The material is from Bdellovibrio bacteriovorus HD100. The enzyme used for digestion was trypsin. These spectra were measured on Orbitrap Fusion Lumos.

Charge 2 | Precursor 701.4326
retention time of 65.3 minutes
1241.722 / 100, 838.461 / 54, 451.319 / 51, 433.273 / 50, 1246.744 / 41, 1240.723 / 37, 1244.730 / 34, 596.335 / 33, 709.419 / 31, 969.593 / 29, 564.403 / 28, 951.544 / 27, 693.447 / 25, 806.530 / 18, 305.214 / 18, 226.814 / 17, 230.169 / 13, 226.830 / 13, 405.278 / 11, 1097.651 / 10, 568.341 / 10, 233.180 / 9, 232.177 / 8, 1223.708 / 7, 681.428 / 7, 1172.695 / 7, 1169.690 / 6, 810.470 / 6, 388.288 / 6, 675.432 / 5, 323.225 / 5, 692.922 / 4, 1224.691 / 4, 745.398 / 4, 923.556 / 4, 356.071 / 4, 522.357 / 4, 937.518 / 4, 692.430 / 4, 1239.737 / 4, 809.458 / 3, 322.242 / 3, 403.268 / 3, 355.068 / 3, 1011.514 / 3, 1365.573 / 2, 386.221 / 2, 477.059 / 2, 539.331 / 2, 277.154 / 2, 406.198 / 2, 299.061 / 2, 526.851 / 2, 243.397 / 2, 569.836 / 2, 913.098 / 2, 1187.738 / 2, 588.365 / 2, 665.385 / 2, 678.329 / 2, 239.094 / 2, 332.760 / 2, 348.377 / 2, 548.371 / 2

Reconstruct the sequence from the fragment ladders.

Charge 2+ and m/z 701.4326 put the neutral mass of the precursor at 1400.851 Da.

y ladder (C-terminus first), start = water + proton (19.018):
y1 451.319: +432.301 = K(+304.21)
y2 564.403: +113.084 = L/I
y3 693.447: +129.044 = E
y4 806.530: +113.083 = L/I
y5 969.593: +163.063 = Y
Step from the last y ion to MH+: 432.26 = a gap that may be Q, or A + G, after taking off the terminal +304.21 (this step gives no order)

b ladder from the N-terminus, baseline proton = 1.007:
b 433.273: +432.266 = a gap that may be Q, or A + G, after taking off the terminal +304.21 (this step gives no order)
b 596.335: +163.062 = Y
b 709.419: +113.084 = L/I
b 838.461: +129.042 = E
b 951.544: +113.083 = L/I
MH+ minus water minus the last b ion: 432.30 = K(+304.21)

That gives (432.266 Da)YLELK[TMTpro]; these steps do not settle the rest. I and L are not distinguished.

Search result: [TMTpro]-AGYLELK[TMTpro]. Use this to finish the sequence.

Gap 432.266 -> [TMTpro]-AG (432.266)
Whole peptide: calculated 1400.852 Da, measured 1400.851.

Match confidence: 0.99
Annotation:
451.319  y1
564.403  y2
693.447  y3
806.530  y4
969.593  y5
433.273  b2
596.335  b3
709.419  b4
838.461  b5
951.544  b6
675.432  y3-H2O
405.278  a2
568.341  a3
681.428  a4
810.470  a5
923.556  a6
692.430  precursor-H2O(2+)
692.922  precursor-NH3(2+)
277.154  internal YL
406.198  internal YLE
305.214  whole tag